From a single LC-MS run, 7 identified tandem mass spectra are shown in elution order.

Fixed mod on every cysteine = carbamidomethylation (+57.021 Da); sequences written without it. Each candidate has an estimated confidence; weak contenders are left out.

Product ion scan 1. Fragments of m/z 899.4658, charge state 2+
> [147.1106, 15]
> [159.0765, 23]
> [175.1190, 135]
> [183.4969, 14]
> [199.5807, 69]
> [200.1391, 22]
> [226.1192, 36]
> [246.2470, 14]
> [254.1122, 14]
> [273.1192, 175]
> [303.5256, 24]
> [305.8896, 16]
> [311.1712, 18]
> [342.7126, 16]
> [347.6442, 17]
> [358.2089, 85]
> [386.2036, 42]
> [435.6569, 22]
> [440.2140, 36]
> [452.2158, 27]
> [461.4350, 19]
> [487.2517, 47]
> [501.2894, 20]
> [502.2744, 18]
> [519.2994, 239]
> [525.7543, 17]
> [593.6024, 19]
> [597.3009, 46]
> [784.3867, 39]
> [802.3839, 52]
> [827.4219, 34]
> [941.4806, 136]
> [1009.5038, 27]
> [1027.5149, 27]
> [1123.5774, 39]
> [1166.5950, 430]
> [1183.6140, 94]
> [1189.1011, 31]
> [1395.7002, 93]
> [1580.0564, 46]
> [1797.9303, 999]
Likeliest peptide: SANITQPQPQVDTSRR
Match probability: 90%
Matched intensity: 81%
Matched peaks:
1797.93 → precursor
1166.60 → y10-NH3
519.30 → y4
273.12 → b3
941.48 → y8-NH3
175.12 → y1
1183.61 → y10
1395.70 → y12-NH3
358.21 → a4
487.25 → b5
597.30 → b6-H2O
386.20 → b4
440.21 → int(PQVD)
226.12 → int(QP)
159.08 → b2
501.29 → y4-H2O
502.27 → y4-NH3

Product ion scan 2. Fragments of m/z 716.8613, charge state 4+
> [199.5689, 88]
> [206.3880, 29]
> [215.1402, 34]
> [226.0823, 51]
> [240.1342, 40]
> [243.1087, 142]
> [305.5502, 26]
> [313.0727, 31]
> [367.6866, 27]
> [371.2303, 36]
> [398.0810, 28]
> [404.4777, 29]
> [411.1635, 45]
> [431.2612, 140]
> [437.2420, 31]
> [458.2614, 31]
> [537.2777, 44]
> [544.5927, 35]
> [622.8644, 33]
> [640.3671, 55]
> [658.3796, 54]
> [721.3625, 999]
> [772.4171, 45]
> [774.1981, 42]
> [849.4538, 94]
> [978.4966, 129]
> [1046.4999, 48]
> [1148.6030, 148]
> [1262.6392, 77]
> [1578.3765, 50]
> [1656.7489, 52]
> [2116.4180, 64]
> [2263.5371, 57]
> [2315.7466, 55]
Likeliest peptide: SKLETVNQAGGFNQQNGLEKPSAYQR
Match probability: 90%
Matched intensity: 64%
Matched peaks:
721.36 → y6
1148.60 → y10
243.11 → int(NQ)
978.50 → y8
849.45 → y7
1262.64 → y11
640.37 → b6-H2O
658.38 → b6
772.42 → b7
537.28 → y4
371.23 → int(KLE)
458.26 → b4

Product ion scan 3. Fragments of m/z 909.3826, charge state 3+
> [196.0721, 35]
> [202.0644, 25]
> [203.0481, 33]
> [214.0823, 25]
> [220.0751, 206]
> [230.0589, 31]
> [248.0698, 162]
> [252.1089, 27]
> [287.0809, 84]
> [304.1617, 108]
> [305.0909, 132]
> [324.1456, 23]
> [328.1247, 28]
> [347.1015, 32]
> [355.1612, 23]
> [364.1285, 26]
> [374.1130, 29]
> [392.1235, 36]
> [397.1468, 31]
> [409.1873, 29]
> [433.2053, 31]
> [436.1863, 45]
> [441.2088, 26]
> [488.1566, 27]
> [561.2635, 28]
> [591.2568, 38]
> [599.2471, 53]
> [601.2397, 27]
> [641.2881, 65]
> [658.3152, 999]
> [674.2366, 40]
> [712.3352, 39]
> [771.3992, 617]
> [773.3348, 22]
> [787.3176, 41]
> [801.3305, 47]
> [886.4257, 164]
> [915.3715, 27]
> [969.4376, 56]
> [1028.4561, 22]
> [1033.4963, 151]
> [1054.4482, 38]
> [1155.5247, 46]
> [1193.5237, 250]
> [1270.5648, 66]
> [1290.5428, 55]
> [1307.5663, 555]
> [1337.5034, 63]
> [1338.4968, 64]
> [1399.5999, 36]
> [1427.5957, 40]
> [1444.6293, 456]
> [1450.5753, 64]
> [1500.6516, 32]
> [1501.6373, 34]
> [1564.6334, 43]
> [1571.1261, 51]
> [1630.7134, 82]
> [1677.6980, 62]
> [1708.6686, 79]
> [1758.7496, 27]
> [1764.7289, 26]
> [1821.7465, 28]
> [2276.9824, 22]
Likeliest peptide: CSGSGGISFDQWHNCFDIPQEER
Match probability: 99%
Matched intensity: 76%
Matched peaks:
658.32 → y5
771.40 → y6
1307.57 → y10
1444.63 → y11
1193.52 → y9
220.08 → a2
886.43 → y7
248.07 → b2
1033.50 → y8
305.09 → b3
304.16 → y2
287.08 → b3-H2O
1630.71 → y12
641.29 → y5-NH3
1290.54 → y10-NH3
1427.60 → y11-NH3
1054.45 → y16++
392.12 → b4
433.21 → y3
230.06 → b2-H2O
374.11 → b4-H2O
561.26 → y4
601.24 → b7-H2O
1758.75 → y13
252.11 → int(HN)
488.16 → b6-H2O
364.13 → a4
324.15 → int(WH)
355.16 → int(PQE)

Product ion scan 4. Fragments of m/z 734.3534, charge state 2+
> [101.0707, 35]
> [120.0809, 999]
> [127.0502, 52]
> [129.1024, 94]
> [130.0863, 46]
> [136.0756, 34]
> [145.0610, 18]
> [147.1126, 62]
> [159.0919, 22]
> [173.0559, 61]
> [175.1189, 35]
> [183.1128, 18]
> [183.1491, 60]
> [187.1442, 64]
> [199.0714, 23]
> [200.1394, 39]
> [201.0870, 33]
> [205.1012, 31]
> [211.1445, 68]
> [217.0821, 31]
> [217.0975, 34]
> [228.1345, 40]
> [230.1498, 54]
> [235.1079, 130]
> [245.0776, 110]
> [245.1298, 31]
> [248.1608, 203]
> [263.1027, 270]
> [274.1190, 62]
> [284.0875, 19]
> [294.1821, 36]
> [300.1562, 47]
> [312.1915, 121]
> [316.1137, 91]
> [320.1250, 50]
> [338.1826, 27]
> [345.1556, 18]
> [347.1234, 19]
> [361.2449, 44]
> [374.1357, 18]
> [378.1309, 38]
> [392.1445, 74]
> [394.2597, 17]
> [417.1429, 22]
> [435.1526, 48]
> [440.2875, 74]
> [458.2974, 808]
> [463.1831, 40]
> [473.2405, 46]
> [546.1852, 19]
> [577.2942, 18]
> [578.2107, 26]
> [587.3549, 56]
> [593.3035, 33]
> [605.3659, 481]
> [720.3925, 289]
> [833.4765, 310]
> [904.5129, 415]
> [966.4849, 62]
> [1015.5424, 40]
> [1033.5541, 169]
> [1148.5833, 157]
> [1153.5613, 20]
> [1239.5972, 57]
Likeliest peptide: GDFDEALDFPLTK
Match probability: 99%
Matched intensity: 88%
Matched peaks:
120.08 → immonium F
458.30 → y4
605.37 → y5
904.51 → y8
833.48 → y7
720.39 → y6
263.10 → int(DF)
248.16 → y2
1033.55 → y9
1148.58 → y10
235.11 → int(DF-CO)
312.19 → int(PLT)
245.08 → int(DE)
129.10 → y1-H2O
316.11 → int(DEA)
392.14 → int(FDE)
440.29 → y4-H2O
211.14 → int(PL)
147.11 → y1
173.06 → b2
183.15 → int(PL-CO)
587.35 → y5-H2O
230.15 → y2-H2O
320.13 → b3
435.15 → b4
300.16 → int(ALD)
130.09 → y1-NH3
473.24 → int(LDFP)
361.24 → y3
1015.54 → y9-H2O
463.18 → int(FDEA)
378.13 → int(DFD)
294.18 → int(PLT-H2O)
201.09 → int(EA)
217.08 → int(DE-CO)
245.13 → int(FP)
417.14 → b4-H2O
546.19 → b5-H2O
145.06 → a2
374.14 → int(FDE-H2O)

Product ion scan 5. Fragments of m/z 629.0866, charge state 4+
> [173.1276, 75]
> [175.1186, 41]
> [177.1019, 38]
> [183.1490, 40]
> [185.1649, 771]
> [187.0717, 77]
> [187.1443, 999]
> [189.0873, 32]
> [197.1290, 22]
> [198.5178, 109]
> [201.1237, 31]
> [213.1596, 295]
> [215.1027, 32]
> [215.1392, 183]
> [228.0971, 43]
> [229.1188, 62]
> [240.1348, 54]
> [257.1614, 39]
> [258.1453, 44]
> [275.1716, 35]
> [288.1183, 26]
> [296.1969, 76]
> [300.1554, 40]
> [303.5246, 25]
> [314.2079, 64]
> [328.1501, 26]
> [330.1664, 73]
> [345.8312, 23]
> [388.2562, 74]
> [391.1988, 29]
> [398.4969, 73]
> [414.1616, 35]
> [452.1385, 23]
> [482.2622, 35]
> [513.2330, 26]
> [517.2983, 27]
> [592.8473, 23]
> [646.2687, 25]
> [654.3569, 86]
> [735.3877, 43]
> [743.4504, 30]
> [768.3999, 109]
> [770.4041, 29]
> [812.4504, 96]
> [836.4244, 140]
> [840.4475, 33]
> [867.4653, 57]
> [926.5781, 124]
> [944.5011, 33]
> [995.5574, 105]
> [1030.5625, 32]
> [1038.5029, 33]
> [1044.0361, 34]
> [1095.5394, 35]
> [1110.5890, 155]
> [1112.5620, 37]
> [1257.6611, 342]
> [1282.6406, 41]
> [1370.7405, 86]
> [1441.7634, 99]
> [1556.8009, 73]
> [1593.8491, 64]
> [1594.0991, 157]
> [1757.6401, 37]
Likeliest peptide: VITIDASGTVDAIFDKVNHELQK
Match probability: 99%
Matched intensity: 70%
Matched peaks:
187.14 → int(IT-CO)
185.16 → a2
1257.66 → y10
213.16 → b2
215.14 → int(IT)
1110.59 → y9
768.40 → y6
995.56 → y8
1370.74 → y11
654.36 → y5
187.07 → int(DA)
296.20 → b3-H2O
173.13 → int(TV-CO)
388.26 → y3
1556.80 → y13
330.17 → int(TID)
314.21 → b3
229.12 → int(ID)
867.47 → y7
258.15 → y2-NH3
300.16 → int(IDA)
257.16 → y2-H2O
275.17 → y2
840.45 → b9-H2O
215.10 → int(VD)
201.12 → int(TV)
391.20 → int(FDK)
517.30 → y4
197.13 → int(IT-H2O)

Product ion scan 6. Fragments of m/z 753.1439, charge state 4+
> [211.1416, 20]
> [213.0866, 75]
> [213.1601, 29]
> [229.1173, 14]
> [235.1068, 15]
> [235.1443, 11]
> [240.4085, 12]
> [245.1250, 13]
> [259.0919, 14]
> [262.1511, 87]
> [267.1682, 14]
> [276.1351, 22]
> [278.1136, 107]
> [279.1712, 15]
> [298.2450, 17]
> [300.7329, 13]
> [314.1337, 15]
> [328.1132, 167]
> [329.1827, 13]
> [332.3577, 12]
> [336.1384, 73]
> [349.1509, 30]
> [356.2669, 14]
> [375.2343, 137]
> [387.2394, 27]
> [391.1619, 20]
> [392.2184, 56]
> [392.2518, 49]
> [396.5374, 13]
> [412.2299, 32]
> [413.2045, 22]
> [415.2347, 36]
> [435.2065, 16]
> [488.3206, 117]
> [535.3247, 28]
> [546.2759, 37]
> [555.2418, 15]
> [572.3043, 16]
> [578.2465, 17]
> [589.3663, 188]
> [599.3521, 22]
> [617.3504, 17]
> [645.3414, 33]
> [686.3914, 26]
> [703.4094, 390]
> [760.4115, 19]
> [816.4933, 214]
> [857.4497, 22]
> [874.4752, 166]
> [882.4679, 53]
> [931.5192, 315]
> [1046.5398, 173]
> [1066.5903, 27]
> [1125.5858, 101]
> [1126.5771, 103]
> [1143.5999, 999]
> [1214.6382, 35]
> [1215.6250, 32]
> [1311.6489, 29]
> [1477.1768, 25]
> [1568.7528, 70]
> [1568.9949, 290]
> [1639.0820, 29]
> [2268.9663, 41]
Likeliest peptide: KKVGADFQPIGFMVYNAPDDLNTLLSR
Match probability: 99%
Matched intensity: 78%
Matched peaks:
1143.60 → y10
703.41 → y6
931.52 → y8
816.49 → y7
589.37 → y5
1046.54 → y9
328.11 → int(PDD)
874.48 → b8
375.23 → y3
488.32 → y4
278.11 → int(YN)
1126.58 → y10-NH3
1125.59 → y10-H2O
262.15 → y2
213.09 → int(PD)
336.14 → int(GFM)
546.28 → int(PIGFM)
415.23 → int(PIGF)
1214.64 → y11
645.34 → int(PIGFMV)
349.15 → int(YNA)
1311.65 → y12-NH3
276.14 → int(FQ)
599.35 → b6
857.45 → b8-NH3
391.16 → int(DFQ)
572.30 → y10++
435.21 → int(GFMV)
555.24 → int(PDDLN)
229.12 → int(DL)
356.27 → b3
245.13 → y2-NH3
329.18 → int(LNT)

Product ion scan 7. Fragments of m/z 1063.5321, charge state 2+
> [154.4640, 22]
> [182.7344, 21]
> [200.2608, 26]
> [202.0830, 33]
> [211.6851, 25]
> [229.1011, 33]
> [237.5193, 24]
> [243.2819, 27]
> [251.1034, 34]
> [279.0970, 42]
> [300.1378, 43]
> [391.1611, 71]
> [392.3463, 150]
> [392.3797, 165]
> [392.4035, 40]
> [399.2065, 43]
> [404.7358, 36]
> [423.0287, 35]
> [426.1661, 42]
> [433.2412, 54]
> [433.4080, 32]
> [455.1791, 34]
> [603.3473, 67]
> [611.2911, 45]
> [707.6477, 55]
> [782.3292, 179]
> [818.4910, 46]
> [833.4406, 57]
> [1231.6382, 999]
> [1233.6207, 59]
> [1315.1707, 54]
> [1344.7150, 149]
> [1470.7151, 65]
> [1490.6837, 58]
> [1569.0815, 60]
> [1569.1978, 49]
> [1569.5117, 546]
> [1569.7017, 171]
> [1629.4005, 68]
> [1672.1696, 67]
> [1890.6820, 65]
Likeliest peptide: DYFENLLPMAVTEAVNTAK
Match probability: 90%
Matched intensity: 47%
Matched peaks:
1231.64 → y12
782.33 → b6
1344.72 → y13
391.16 → int(FEN)
603.35 → y6
833.44 → y8
433.24 → y4
300.14 → int(PMA)
399.21 → int(PMAV)
279.10 → b2
426.17 → b3
251.10 → a2
229.10 → int(PM)

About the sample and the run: Source species: Schistosoma mansoni. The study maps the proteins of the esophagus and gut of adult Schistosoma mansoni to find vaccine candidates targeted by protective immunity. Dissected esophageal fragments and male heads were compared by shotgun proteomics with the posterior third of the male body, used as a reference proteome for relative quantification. The peptides result from digestion with trypsin.